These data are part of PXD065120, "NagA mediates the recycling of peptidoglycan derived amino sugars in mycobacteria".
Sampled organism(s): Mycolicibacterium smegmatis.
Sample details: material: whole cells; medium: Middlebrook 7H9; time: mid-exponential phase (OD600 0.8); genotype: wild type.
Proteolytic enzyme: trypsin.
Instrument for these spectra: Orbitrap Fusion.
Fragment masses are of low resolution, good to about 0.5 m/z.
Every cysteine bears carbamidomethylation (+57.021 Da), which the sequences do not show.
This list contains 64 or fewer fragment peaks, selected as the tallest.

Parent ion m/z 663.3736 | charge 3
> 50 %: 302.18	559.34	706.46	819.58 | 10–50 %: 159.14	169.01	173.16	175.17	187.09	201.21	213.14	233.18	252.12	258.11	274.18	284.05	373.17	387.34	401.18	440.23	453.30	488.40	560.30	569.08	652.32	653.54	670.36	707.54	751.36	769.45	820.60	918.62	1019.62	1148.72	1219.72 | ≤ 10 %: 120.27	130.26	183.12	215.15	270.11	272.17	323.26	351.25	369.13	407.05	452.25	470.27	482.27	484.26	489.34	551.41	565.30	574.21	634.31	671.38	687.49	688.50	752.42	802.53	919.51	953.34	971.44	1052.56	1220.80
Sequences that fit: {"VSDVPATVAETVLFATLVR": "99%"}
Mods: none; Formula: C90H150N22O28; Share of listed intensity explained: 66%; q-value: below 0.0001; Observed mass: 1987.099 Da
Ions assigned:
159.14: a2
175.17: y1
187.09: b2
274.18: y2
302.18: b3
387.34: y3
401.18: b4
470.27: a5 or y4-18
488.40: y4
489.34: y4+i
551.41: b6-18
559.34: y5
560.30: y5+i
652.32: b7-18
670.36: b7
688.50: y6-18
706.46: y6
707.54: y6+i
751.36: b8-18 or b15^2
769.45: b8
802.53: y7-17
819.58: y7
820.60: y7+i
918.62: y8
919.51: y8+i
1019.62: y9
1052.56: b11-18
1148.72: y10
1219.72: y11
1220.80: y11+i